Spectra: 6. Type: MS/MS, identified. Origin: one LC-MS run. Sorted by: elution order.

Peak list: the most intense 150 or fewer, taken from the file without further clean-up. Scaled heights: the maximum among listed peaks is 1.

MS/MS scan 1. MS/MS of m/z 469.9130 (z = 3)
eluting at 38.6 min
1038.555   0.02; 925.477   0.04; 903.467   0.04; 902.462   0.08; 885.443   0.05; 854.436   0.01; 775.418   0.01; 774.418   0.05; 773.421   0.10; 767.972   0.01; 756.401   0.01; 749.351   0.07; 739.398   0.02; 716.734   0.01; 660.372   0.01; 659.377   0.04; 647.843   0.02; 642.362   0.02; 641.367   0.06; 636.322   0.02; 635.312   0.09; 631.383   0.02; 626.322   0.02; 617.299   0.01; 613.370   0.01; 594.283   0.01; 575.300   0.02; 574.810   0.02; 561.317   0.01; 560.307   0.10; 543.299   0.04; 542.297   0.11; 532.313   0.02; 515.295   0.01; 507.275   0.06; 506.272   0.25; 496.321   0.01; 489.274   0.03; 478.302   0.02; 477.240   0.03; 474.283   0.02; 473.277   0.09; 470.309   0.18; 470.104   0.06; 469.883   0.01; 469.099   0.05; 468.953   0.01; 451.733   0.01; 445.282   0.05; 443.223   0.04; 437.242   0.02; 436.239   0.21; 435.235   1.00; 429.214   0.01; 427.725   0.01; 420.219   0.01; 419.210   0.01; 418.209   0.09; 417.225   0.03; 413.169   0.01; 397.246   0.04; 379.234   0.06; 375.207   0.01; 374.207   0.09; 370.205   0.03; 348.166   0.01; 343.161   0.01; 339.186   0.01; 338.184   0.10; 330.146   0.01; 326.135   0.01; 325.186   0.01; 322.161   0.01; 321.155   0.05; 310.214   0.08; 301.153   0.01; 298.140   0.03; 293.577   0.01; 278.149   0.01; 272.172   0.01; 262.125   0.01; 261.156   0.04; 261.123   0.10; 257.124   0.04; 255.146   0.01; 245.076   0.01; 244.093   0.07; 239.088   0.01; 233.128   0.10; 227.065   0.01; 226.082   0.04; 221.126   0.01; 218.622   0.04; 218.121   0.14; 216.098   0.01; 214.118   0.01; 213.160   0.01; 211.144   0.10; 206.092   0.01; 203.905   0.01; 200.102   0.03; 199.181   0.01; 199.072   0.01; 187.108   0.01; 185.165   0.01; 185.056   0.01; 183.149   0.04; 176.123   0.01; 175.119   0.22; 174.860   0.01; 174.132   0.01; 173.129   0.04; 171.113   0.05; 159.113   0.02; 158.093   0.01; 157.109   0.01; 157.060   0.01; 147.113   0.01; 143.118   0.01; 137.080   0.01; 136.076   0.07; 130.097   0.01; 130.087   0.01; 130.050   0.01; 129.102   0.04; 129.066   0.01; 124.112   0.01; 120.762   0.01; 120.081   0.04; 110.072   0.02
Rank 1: YPLVSVNEAPYR
Est. probability: 98%
Alternative assignments: none in contention
Elemental formula: C65H98N16O19 | Error: -1.6 ppm | Bond coverage: 10 of 11 | From protein: Heat shock transcription factor, Y-linked (HSFY1, Q96LI6) | Precursor neutral mass: 1406.717 Da | Order not shown by the fragments: Y1-P2
Assigned peaks: 175.119: y1 | 338.184: y2 | 435.235: y3 | 218.121: y3^2 | 506.272: y4 | 635.312: y5 | 749.351: y6 | 261.123: b2 | 374.207: b3 | 473.277: b4 | 560.307: b5 | 659.377: b6 | 773.421: b7 | 902.462: b8 | 157.109: y1-H2O | 158.093: y1-NH3 | 321.155: y2-NH3 | 417.225: y3-H2O | 418.209: y3-NH3 | 617.299: y5-H2O | 542.297: b5-H2O | 641.367: b6-H2O | 885.443: b8-NH3 | 233.128: a2 | 445.282: a4 | 532.313: a5 | 631.383: a6 | 159.113: internal-VS-CO | 183.149: internal-PL-CO | 185.165: internal-LV-CO | 187.108: internal-VS | 211.144: internal-PL | 213.160: internal-LV | 214.118: internal-VN | 216.098: internal-NE-CO | 226.082: internal-NE-H2O | 244.093: internal-NE | 298.140: internal-EAP | 301.153: internal-SVN | 310.214: internal-PLV | 343.161: internal-VNE | 397.246: internal-PLVS | 136.076: immonium Y | 137.080: immonium Y iso1 | 176.123: y1 iso1 | 218.622: y3^2 iso1 | 262.125: b2 iso1 | 322.161: y2-NH3 iso1 | 339.186: y2 iso1 | 375.207: b3 iso1 | 419.210: y3-NH3 iso1 | 436.239: y3 iso1 | 437.242: y3 iso2 | 474.283: b4 iso1 | 507.275: y4 iso1 | 543.299: b5-H2O iso1 | 636.322: y5 iso1 | 774.418: b7 iso1 | 775.418: b7 iso2 | 903.467: b8 iso1

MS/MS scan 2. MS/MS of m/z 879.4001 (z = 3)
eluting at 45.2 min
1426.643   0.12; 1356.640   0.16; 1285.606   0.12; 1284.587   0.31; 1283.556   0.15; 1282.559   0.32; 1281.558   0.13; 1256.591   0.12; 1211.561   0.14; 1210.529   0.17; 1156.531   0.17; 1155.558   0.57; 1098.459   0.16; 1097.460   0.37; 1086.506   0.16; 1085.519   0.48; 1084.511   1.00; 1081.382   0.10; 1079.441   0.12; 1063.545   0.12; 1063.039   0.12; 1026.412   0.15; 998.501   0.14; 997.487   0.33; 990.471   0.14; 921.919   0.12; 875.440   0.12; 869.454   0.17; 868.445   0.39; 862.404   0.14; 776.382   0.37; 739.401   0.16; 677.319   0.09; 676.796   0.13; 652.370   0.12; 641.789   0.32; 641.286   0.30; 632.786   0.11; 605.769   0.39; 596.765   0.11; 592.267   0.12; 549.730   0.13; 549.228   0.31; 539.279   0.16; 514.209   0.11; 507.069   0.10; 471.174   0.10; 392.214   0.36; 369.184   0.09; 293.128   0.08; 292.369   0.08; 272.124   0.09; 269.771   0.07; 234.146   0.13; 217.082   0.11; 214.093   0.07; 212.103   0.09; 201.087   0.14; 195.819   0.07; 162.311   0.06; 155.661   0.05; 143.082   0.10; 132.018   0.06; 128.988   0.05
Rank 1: AGANMENHNSALAAEASEESLFSASK
Est. probability: 99%
Alternative assignments: none in contention
Elemental formula: C108H170N32O43S | Error: -1.3 ppm | Bond coverage: 14 of 25 | From protein: Heat shock transcription factor, Y-linked (HSFY1, Q96LI6) | Precursor neutral mass: 2635.178 Da | Order not shown by the fragments: A1-S10, S23-A24, S25-K26
Assigned peaks: 234.146: y2 | 392.214: y4 | 539.279: y5 | 652.370: y6 | 739.401: y7 | 868.445: y8 | 997.487: y9 | 1084.511: y10 | 1155.558: y11 | 1284.587: y12 | 1026.412: b10 | 1097.460: b11 | 549.228: b11^2 | 1210.529: b12 | 605.769: b12^2 | 1281.558: b13 | 641.286: b13^2 | 1079.441: b11-H2O | 596.765: b12-H2O^2 | 143.082: internal-AA | 201.087: internal-AE | 217.082: internal-SE | 272.124: internal-AAE | 549.730: b11^2 iso1 | 641.789: b13^2 iso1 | 869.454: y8 iso1 | 1085.519: y10 iso1 | 1098.459: b11 iso1

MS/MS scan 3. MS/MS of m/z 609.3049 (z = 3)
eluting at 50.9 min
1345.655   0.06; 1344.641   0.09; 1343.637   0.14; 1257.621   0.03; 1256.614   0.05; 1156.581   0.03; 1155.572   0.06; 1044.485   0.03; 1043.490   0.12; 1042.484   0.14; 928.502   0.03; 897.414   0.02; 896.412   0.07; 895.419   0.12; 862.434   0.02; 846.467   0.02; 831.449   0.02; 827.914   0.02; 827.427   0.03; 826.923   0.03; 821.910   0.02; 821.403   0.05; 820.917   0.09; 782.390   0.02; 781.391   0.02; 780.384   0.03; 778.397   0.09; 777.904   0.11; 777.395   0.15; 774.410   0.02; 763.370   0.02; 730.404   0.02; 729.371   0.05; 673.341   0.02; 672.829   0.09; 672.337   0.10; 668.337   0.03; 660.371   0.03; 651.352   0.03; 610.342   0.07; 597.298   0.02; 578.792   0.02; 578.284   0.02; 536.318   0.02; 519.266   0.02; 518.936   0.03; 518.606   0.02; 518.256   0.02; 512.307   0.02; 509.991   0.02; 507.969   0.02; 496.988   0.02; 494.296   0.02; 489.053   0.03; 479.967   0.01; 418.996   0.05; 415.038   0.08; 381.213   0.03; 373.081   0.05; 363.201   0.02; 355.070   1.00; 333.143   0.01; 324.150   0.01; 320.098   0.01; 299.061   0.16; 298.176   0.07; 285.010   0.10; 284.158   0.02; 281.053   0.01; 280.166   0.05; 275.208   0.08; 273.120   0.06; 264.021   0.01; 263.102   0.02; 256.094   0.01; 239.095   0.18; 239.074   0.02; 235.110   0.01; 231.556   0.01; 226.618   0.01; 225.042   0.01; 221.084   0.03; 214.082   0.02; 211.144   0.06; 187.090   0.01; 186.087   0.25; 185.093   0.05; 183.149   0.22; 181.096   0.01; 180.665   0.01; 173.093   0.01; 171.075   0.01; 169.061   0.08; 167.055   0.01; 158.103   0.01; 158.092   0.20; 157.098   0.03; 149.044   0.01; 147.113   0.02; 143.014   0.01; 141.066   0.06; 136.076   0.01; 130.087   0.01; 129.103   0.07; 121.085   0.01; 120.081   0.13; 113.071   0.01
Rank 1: NASPISTLFN[+0.9840]EDFNKK
Est. probability: 99%
Alternative assignments: none in contention
Elemental formula: C81H124N20O28 | Error: +1.9 ppm | Bond coverage: 12 of 15 | From protein: Heat shock transcription factor, Y-linked (HSFY1, Q96LI6) | Precursor neutral mass: 1824.893 Da | Order not shown by the fragments: N1-A2, P4-I5, F13-N14
Assigned peaks: 147.113: y1 | 275.208: y2 | 536.318: y4 | 651.352: y5 | 780.384: y6 | 895.419: y7 | 1042.484: y8 | 1155.572: y9 | 578.284: y9^2 | 1256.614: y10 | 1343.637: y11 | 672.337: y11^2 | 777.395: y13^2 | 820.917: y14^2 | 186.087: b2 | 273.120: b3 | 129.103: y1-H2O | 130.087: y1-NH3 | 763.370: y6-NH3 | 169.061: b2-NH3 | 256.094: b3-NH3 | 158.092: a2 | 280.166: internal-SPI-H2O | 298.176: internal-SPI | 512.307: internal-PISTL | 120.081: immonium F | 121.085: immonium F iso1 | 187.090: b2 iso1 | 781.391: y6 iso1 | 782.390: y6 iso2 | 1043.490: y8 iso1 | 1044.485: y8 iso2 | 1156.581: y9 iso1 | 1257.621: y10 iso1 | 1344.641: y11 iso1 | 1345.655: y11 iso2

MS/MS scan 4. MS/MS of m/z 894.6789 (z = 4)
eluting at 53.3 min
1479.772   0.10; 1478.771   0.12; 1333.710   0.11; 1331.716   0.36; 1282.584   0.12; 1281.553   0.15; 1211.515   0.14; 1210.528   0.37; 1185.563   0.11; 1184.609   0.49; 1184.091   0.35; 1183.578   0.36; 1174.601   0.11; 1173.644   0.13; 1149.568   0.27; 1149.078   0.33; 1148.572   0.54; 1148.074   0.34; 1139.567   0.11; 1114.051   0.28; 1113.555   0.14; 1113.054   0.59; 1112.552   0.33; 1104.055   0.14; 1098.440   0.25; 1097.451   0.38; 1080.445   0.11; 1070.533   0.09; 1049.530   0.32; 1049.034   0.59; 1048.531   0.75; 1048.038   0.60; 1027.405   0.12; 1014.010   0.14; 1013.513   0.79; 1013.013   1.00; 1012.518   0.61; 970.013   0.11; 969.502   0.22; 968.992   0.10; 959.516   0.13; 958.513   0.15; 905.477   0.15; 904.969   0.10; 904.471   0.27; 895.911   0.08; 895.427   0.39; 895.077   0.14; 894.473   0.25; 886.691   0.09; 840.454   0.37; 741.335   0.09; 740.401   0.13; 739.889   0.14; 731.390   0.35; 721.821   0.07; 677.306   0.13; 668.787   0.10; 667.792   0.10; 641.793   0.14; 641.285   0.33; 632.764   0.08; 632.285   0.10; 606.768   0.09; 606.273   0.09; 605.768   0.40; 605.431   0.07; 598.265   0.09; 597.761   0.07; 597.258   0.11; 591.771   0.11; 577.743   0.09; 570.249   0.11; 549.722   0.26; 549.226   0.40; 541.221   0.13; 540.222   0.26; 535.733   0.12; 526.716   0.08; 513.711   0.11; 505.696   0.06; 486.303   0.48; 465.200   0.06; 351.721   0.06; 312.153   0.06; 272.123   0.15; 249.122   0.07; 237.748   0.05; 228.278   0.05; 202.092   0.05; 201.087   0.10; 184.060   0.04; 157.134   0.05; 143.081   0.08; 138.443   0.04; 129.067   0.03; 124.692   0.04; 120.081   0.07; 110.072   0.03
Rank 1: AGANMENHNSALAAEASEESLFSASKNLNMPLTR
Est. probability: 90%
Alternative assignments: none in contention
Elemental formula: C148H239N45O54S2 | Error: +2.4 ppm | Bond coverage: 16 of 33 | From protein: Heat shock transcription factor, Y-linked (HSFY1, Q96LI6) | Precursor neutral mass: 3574.686 Da | Order not shown by the fragments: A1-G2, A3-S10, E19-L21, S23-A24, S25-K26, N27-L28, N29-M30, P31-R34
Assigned peaks: 486.303: y4 | 731.390: y6 | 958.513: y8 | 1173.644: y10 | 1331.716: y12 | 1478.771: y13 | 739.889: y13^2 | 904.471: y16^2 | 968.992: y17^2 | 1012.518: y18^2 | 1048.038: y19^2 | 1112.552: y20^2 | 1148.074: y21^2 | 1183.578: y22^2 | 129.067: b2 | 513.711: b10^2 | 1097.451: b11 | 549.226: b11^2 | 1210.528: b12 | 605.768: b12^2 | 1281.553: b13 | 641.285: b13^2 | 741.335: b15^2 | 1104.055: y20-NH3^2 | 1139.567: y21-NH3^2 | 1174.601: y22-H2O^2 | 540.222: b11-H2O^2 | 597.258: b12-NH3^2 | 632.285: b13-H2O^2 | 632.764: b13-NH3^2 | 667.792: b14-H2O^2 | 143.081: internal-AA | 201.087: internal-AE | 272.123: internal-AAE | 110.072: immonium H | 120.081: immonium F | 597.761: b12-NH3^2 iso1 | 598.265: b12-NH3^2 iso2 | 606.273: b12^2 iso1 | 904.969: y16^2 iso1 | 905.477: y16^2 iso2 | 959.516: y8 iso1 | 969.502: y17^2 iso1 | 1013.013: y18^2 iso1 | 1013.513: y18^2 iso2 | 1014.010: y18^2 iso3 | 1048.531: y19^2 iso1 | 1049.034: y19^2 iso2 | 1049.530: y19^2 iso3 | 1113.054: y20^2 iso1 | 1113.555: y20^2 iso2 | 1114.051: y20^2 iso3 | 1148.572: y21^2 iso1 | 1149.078: y21^2 iso2 | 1479.772: y13 iso1

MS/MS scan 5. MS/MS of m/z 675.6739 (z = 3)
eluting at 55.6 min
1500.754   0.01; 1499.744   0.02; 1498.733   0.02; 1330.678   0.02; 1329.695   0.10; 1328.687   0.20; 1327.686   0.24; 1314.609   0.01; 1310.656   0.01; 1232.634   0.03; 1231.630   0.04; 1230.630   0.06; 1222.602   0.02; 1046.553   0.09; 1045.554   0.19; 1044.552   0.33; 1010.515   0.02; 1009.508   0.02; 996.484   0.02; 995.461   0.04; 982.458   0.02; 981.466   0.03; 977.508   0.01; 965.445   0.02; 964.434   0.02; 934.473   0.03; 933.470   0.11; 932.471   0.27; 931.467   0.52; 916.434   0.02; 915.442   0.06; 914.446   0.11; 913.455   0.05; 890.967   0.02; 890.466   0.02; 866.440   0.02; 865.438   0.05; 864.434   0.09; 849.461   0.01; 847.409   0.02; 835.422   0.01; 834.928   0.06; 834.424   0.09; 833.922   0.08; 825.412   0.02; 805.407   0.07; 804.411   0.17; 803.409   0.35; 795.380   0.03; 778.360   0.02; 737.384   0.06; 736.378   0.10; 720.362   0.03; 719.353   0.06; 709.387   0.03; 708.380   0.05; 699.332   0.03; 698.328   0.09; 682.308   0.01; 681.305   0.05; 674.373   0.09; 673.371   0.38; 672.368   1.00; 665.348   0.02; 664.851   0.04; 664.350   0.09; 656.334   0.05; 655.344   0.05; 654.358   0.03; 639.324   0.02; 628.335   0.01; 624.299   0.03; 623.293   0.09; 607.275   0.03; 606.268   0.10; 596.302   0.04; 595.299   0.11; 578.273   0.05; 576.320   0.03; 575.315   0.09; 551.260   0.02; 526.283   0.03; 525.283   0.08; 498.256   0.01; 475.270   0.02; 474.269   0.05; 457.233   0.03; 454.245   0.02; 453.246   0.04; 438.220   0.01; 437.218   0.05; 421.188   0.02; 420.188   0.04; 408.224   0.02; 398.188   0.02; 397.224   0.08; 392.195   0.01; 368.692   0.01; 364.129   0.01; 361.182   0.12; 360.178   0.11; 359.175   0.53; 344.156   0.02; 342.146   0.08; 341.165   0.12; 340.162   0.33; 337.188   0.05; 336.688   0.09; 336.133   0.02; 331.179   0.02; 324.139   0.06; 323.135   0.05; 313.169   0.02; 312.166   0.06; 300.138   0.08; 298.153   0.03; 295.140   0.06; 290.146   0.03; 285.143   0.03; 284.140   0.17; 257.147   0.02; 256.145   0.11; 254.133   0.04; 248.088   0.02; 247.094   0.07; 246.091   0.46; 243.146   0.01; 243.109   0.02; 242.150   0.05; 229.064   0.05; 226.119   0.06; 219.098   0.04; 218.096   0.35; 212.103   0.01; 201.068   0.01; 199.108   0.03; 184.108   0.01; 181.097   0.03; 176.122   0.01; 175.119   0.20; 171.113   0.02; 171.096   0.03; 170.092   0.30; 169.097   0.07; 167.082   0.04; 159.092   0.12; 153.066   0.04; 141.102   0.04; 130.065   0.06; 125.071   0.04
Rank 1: NMLPAGNPWLQMPTIADR
Est. probability: 99%
Alternative assignments: none in contention
Elemental formula: C89H141N25O25S2 | Error: +1.3 ppm | Bond coverage: 13 of 17 | From protein: Heat shock transcription factor, Y-linked (HSFY1, Q96LI6) | Precursor neutral mass: 2024.000 Da | Order not shown by the fragments: N1-M2, P4-N7
Assigned peaks: 175.119: y1 | 290.146: y2 | 361.182: y3 | 181.097: y3^2 | 474.269: y4 | 575.315: y5 | 672.368: y6 | 336.688: y6^2 | 803.409: y7 | 931.467: y8 | 1044.552: y9 | 1230.630: y10 | 1327.686: y11 | 664.350: y11^2 | 833.922: y15^2 | 890.466: y16^2 | 246.091: b2 | 359.175: b3 | 698.328: b7 | 795.380: b8 | 981.466: b9 | 1222.602: b11 | 344.156: y3-NH3 | 654.358: y6-H2O | 655.344: y6-NH3 | 913.455: y8-H2O | 914.446: y8-NH3 | 1310.656: y11-NH3 | 825.412: y15-NH3^2 | 229.064: b2-NH3 | 342.146: b3-NH3 | 681.305: b7-NH3 | 778.360: b8-NH3 | 964.434: b9-NH3 | 218.096: a2 | 331.179: a3 | 141.102: internal-PA-CO | 169.097: internal-PA | 171.113: internal-PT-CO | 184.108: internal-NP-CO | 199.108: internal-PT | 212.103: internal-NP | 226.119: internal-PAG | 242.150: internal-LQ | 243.109: internal-AGN | 256.145: internal-PW-CO | 284.140: internal-PW | 340.162: internal-PAGN | 397.224: internal-PWL | 437.218: internal-PAGNP | 498.256: internal-PTIAD | 525.283: internal-PWLQ | 623.293: internal-PAGNPW | 159.092: immonium W | 176.122: y1 iso1 | 219.098: a2 iso1 | 247.094: b2 iso1 | 257.147: internal-PW-CO iso1 | 285.143: internal-PW iso1 | 337.188: y6^2 iso1 | 341.165: internal-PAGN iso1 | 360.178: b3 iso1 | 438.220: internal-PAGNP iso1 | 475.270: y4 iso1 | 526.283: internal-PWLQ iso1 | 576.320: y5 iso1 | 624.299: internal-PAGNPW iso1 | 664.851: y11^2 iso1 | 665.348: y11^2 iso2 | 673.371: y6 iso1 | 674.373: y6 iso2 | 682.308: b7-NH3 iso1 | 699.332: b7 iso1 | 804.411: y7 iso1 | 834.424: y15^2 iso1 | 834.928: y15^2 iso2 | 890.967: y16^2 iso1 | 915.442: y8-NH3 iso1 | 932.471: y8 iso1 | 933.470: y8 iso2 | 934.473: y8 iso3 | 965.445: b9-NH3 iso1 | 1045.554: y9 iso1 | 1046.553: y9 iso2 | 1231.630: y10 iso1 | 1232.634: y10 iso2 | 1328.687: y11 iso1 | 1329.695: y11 iso2

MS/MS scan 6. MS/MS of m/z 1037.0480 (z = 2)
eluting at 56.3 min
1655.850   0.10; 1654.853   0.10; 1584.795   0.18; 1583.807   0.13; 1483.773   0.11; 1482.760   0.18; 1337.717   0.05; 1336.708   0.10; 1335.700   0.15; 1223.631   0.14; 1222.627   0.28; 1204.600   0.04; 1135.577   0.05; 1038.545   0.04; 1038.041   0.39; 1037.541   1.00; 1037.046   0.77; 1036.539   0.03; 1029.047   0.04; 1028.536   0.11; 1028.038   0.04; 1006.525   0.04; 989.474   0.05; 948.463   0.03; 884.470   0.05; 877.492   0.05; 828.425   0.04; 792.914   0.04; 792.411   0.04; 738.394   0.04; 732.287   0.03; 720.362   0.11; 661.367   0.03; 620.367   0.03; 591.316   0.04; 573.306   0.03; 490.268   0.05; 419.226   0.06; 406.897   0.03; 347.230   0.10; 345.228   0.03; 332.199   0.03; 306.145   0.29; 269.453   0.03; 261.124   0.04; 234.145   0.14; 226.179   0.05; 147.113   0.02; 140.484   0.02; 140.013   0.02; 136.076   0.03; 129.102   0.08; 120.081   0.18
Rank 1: SAFLATFLSEEKESSVLSK
Est. probability: 90%
Alternative assignments: none in contention
Elemental formula: C93H149N21O32 | Error: +6.6 ppm | Bond coverage: 13 of 18 | From protein: Heat shock transcription factor, Y-linked (HSFY1, Q96LI6) | Precursor neutral mass: 2072.081 Da | Order not shown by the fragments: S1-F3, K12-E13, S14-V16
Assigned peaks: 147.113: y1 | 234.145: y2 | 347.230: y3 | 620.367: y6 | 877.492: y8 | 1006.525: y9 | 1135.577: y10 | 1222.627: y11 | 1335.700: y12 | 1482.760: y13 | 1583.807: y14 | 792.411: y14^2 | 1654.853: y15 | 884.470: y16^2 | 306.145: b3 | 419.226: b4 | 490.268: b5 | 591.316: b6 | 738.394: b7 | 129.102: y1-H2O | 1204.600: y11-H2O | 573.306: b6-H2O | 720.362: b7-H2O | 1028.038: precursor-H2O^2 | 1028.536: precursor-NH3^2 | 1037.046: precursor^2 | 332.199: internal-AFL | 120.081: immonium F | 792.914: y14^2 iso1 | 1029.047: precursor-NH3^2 iso1 | 1037.541: precursor^2 iso1 | 1038.041: precursor^2 iso2 | 1038.545: precursor^2 iso3 | 1223.631: y11 iso1 | 1336.708: y12 iso1 | 1337.717: y12 iso2 | 1483.773: y13 iso1 | 1655.850: y15 iso1

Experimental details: The sample is from Homo sapiens. Digestion was done with trypsin. Fragmentation by HCD.